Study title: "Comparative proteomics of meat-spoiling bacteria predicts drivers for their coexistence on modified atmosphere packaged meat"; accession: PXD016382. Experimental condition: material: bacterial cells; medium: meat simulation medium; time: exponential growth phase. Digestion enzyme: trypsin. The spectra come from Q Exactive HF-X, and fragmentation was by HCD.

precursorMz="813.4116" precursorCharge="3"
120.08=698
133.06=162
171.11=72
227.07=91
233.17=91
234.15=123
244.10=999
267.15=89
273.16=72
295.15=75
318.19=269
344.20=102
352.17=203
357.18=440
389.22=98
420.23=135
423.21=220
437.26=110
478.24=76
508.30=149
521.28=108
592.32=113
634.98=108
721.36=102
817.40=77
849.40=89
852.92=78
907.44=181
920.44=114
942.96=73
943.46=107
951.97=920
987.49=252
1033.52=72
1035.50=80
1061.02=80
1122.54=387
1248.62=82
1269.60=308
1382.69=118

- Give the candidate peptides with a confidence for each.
  LGFFAPTAGQEASQLASHFAMEK
Conf.: very high

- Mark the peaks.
  120.08 Imm-F
171.11 b2
267.15 int FF-CO
295.15 int FF
318.19 b3
352.17 int GFF
423.21 int GFFA
478.24 y4
817.40 y15++
849.40 y7
852.92 y16++
920.44 y8
942.96 y18-H2O++
943.46 y18-NH3++
951.97 y18++
987.49 y19++
1033.52 y9
1061.02 y20++
1248.62 y11
Probably mixed in: DQLFSQWEATWSK/2 at m/z 813.39, with y2 234.15, b2 244.10, b3 357.18, y3 420.23, y4 521.28, y5 592.32, y6 721.36, y7 907.44, y8 1035.50, y9 1122.54, y10 1269.60, y11 1382.69